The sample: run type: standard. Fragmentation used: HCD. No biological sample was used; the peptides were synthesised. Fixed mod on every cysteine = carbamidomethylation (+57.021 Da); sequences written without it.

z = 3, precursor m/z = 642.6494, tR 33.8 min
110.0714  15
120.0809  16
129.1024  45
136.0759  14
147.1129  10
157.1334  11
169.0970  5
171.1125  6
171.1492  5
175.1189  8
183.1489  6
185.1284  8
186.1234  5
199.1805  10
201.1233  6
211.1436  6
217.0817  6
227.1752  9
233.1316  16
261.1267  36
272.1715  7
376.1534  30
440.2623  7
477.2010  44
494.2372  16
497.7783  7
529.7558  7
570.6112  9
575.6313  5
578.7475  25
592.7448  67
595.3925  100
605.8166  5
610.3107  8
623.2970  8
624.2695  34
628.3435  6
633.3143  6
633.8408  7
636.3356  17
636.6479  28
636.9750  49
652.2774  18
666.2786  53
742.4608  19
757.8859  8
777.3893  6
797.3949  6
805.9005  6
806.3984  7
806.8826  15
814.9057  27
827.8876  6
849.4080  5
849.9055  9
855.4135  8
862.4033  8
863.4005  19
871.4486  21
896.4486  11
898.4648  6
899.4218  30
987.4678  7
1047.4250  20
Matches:
1. KGQGSEESEDHFPLLPR | 99%
PTMs: none | Calculated mass: 1924.9279 Da | Bonds covered: 10 of 16
Annotation:
110.0714  15 <imm(H)>
120.0809  16 <imm(F)>
129.1024  45 <?>
136.0759  14 <?>
147.1129  10 <?>
157.1334  11 <?>
169.0970  5 <b2-NH3+>
171.1125  6 <?>
171.1492  5 <?>
175.1189  8 <y1+>
183.1489  6 <internal PL-CO>
185.1284  8 <?>
186.1234  5 <b2+>
199.1805  10 <internal LL-CO>
201.1233  6 <?>
211.1436  6 <internal PL>
217.0817  6 <internal SE>
227.1752  9 <internal LL>
233.1316  16 <?>
261.1267  36 <?>
272.1715  7 <y2+>
376.1534  30 <?>
440.2623  7 <y7++>
477.2010  44 <?>
494.2372  16 <?>
497.7783  7 <y8++>
529.7558  7 <?>
570.6112  9 <?>
575.6313  5 <?>
578.7475  25 <?>
592.7448  67 <b11++>
595.3925  100 <y5+>
605.8166  5 <y10++>
610.3107  8 <?>
623.2970  8 <?>
624.2695  34 <?>
628.3435  6 <?>
633.3143  6 <?>
633.8408  7 <?>
636.3356  17 <?>
636.6479  28 <precursor-H2O+++>
636.9750  49 <precursor-NH3+++>
652.2774  18 <?>
666.2786  53 <b12++>
742.4608  19 <y6+>
757.8859  8 <?>
777.3893  6 <?>
797.3949  6 <?>
805.9005  6 <?>
806.3984  7 <?>
806.8826  15 <y14++>
814.9057  27 <?>
827.8876  6 <b15++>
849.4080  5 <?>
849.9055  9 <?>
855.4135  8 <?>
862.4033  8 <y15-NH3++>
863.4005  19 <?>
871.4486  21 <?>
896.4486  11 <?>
898.4648  6 <?>
899.4218  30 <y16++>
987.4678  7 <?>
1047.4250  20 <b10+>